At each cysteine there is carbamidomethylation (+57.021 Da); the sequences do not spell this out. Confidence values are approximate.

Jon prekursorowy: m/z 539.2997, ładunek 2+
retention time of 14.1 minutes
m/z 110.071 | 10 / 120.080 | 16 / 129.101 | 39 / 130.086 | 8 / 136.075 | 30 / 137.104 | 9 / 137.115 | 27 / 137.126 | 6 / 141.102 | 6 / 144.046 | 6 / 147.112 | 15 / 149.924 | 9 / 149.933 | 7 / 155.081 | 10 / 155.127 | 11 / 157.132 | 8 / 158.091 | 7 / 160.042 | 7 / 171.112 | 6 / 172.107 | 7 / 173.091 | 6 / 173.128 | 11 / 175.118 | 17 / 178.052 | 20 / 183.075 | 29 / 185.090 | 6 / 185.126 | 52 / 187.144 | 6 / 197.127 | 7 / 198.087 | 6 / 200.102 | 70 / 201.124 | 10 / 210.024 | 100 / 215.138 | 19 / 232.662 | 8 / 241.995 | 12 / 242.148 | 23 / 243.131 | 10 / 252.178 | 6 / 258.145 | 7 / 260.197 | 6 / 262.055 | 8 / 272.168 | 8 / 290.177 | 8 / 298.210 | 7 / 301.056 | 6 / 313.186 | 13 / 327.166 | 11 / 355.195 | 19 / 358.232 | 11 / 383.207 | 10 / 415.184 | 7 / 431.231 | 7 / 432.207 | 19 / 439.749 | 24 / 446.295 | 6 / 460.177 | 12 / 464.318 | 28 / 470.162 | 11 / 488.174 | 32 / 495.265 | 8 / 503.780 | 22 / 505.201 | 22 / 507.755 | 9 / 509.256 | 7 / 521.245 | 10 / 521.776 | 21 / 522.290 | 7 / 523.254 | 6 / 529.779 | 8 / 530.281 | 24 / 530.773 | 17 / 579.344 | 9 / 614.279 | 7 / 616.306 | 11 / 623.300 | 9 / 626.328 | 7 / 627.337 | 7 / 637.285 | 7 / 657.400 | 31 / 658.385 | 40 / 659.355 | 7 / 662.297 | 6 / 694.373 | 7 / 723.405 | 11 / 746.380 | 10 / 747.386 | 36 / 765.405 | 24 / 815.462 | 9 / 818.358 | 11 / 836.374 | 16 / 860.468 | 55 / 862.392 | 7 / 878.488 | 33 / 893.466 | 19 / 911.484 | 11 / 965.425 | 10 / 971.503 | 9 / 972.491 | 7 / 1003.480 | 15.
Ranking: {"AQLGEDIR(+10.01)R(+10.01)": 0.98}
Calculated mass: 1076.5841 Da
Error: +0.7 ppm
Intensity explained: 24%
Source protein: Protein TFG (TFG, Q92734)
Taxon: Homo sapiens
Observed mass: 1076.585 Da
Interpreted peaks:
mz,ion
200.102,b2
185.126,y1
878.488,y7
183.075,b2-17
464.318,y3
439.749,y7^2
765.405,y6
503.780,y8^2
893.466,b8
313.186,b3
383.207,y6^2
579.344,y4
290.177,y4^2
495.265,y8-17^2
172.107,a2
614.279,b6
431.231,y7-17^2

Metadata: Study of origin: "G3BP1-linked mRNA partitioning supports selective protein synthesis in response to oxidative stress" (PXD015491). Organism(s): Homo sapiens. Sample conditions: strain: PC-3; material: cells; extract: streptavidin pull-down of APEX-biotinylated proteins; silac mix: light empty-vector APEX control and heavy APEX-G3BP1. The sample was digested using trypsin. Acquired on Orbitrap Fusion Lumos with HCD.